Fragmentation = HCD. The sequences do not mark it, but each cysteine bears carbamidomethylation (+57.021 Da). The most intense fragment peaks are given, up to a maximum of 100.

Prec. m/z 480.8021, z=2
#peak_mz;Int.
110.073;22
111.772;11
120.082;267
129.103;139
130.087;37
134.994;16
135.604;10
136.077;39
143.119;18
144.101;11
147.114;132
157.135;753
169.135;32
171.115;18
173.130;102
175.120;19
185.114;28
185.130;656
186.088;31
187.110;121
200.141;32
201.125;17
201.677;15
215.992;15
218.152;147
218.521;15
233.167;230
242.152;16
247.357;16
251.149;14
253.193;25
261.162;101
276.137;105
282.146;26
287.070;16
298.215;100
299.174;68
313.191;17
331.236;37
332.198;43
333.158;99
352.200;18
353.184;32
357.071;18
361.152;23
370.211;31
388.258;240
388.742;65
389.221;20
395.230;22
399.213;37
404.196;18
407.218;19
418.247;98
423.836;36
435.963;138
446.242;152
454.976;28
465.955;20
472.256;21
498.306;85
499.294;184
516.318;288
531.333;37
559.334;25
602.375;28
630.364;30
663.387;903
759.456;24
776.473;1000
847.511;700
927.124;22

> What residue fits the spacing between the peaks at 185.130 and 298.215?
Observed 113.085, residue mass 113.084, matched to leucine or isoleucine (L/I).

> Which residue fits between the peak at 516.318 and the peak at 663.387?
The match is phenylalanine (F): gap 147.069, residue mass 147.068.

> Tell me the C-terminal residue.
The residue is lysine (K).

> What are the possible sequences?
LALFQGIAK, 0.99

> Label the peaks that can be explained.
m/z 147.114: y(1)
m/z 218.152: y(2)
m/z 331.236: y(3)
m/z 388.258: y(4)
m/z 516.318: y(5)
m/z 663.387: y(6)
m/z 332.198: y(6)^2
m/z 776.473: y(7)
m/z 388.742: y(7)^2
m/z 847.511: y(8)
m/z 185.130: b(2)
m/z 298.215: b(3)
m/z 630.364: b(6)
m/z 129.103: y(1)-H2O
m/z 130.087: y(1)-NH3
m/z 200.141: y(2)-H2O
m/z 201.125: y(2)-NH3
m/z 499.294: y(5)-NH3
m/z 157.135: a(2)
m/z 602.375: a(6)
m/z 143.119: int. GI-CO
m/z 171.115: int. GI
m/z 186.088: int. QG
m/z 233.167: int. LF-CO
m/z 242.152: int. GIA
m/z 261.162: int. LF
m/z 276.137: int. FQ
m/z 299.174: int. QGI
m/z 333.158: int. FQG
m/z 370.211: int. QGIA
m/z 389.221: int. LFQ
m/z 446.242: int. LFQG
m/z 120.082: immonium F